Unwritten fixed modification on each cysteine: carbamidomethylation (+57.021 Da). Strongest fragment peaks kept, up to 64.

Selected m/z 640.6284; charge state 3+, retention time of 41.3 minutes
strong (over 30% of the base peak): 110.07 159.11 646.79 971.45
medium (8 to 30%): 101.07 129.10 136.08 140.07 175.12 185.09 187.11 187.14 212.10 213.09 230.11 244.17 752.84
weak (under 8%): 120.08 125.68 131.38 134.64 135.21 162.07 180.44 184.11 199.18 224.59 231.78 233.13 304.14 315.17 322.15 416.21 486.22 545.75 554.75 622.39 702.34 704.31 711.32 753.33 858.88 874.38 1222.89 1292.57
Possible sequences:
#1 SVQTPDPSHPYGFSNMR | 0.99
Explained intensity: 81% | Cleavages seen: 10 of 16 | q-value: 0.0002 | Taxon: Homo sapiens | Observed mass: 1918.863 Da | Residues the ladder does not order: S1-V2, P7-S8, G12-M16
Annotation: {"y1": 175.12, "y6": 711.32, "y7": 874.38, "y8": 971.45, "y8^2": 486.22, "y9^2": 554.75, "y11": 1292.57, "y11^2": 646.79, "y12^2": 704.31, "y13^2": 752.84, "b2": 187.11, "b3": 315.17, "b4": 416.21, "y9-18^2": 545.75, "y15-17^2": 858.88, "a2": 159.11, "int PS": 185.09, "int QT-18": 212.10, "int PD": 213.09, "int QT": 230.11, "int PSH-18": 304.14, "int PSH": 322.15, "immonium Q": 101.07, "immonium H": 110.07, "immonium F": 120.08, "immonium Y": 136.08}

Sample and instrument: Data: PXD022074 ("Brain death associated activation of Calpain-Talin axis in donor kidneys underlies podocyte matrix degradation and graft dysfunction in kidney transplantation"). Sample source (organism): Homo sapiens. The protein sample was treated with trypsin for digestion. Spectra from Q Exactive HF.